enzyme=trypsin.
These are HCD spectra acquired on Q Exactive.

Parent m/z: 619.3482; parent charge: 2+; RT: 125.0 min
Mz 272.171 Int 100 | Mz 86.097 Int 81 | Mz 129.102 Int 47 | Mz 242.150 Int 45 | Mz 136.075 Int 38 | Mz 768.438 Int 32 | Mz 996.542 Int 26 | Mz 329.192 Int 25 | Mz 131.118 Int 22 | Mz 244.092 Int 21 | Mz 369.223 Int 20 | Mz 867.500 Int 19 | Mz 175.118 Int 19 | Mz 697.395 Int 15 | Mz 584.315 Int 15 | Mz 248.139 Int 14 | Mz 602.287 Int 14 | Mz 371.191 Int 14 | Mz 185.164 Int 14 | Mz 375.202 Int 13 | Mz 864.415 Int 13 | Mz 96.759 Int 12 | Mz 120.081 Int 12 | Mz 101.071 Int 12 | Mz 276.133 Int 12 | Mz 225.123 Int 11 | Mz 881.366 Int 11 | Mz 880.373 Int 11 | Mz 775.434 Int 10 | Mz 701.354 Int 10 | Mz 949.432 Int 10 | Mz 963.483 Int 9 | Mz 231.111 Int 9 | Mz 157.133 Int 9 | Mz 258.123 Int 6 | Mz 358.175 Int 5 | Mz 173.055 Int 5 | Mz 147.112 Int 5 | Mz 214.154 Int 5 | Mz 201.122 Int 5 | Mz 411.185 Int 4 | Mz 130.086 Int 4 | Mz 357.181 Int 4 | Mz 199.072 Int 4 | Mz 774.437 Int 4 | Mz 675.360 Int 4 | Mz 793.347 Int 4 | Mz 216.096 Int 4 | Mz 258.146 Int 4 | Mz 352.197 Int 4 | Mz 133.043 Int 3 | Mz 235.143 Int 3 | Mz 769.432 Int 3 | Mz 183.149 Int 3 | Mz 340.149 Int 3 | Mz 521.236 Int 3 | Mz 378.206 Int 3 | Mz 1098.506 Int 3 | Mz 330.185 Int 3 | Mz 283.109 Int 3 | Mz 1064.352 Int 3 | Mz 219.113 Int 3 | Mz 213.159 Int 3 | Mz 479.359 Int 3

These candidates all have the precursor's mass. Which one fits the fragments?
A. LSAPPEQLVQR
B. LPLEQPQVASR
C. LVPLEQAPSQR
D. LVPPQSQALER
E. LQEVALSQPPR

E

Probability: 99%
Peak annotations: 272.171 y2, 86.097 imm L/I, 242.150 b2, 768.438 y7, 996.542 y9, 369.223 y3, 867.500 y8, 175.118 y1, 697.395 y6, 584.315 y5, 371.191 b3, 101.071 imm Q, 225.123 b2-NH3, 214.154 a2, 201.122 int LS, 216.096 int SQ, 352.197 y3-NH3
Probably co-isolated: QFVYVSQDPR, charge 2, m/z 619.81; its peaks: 276.133 b2, 375.202 b3, 602.287 y5, 701.354 y6, 864.415 y7, 963.483 y8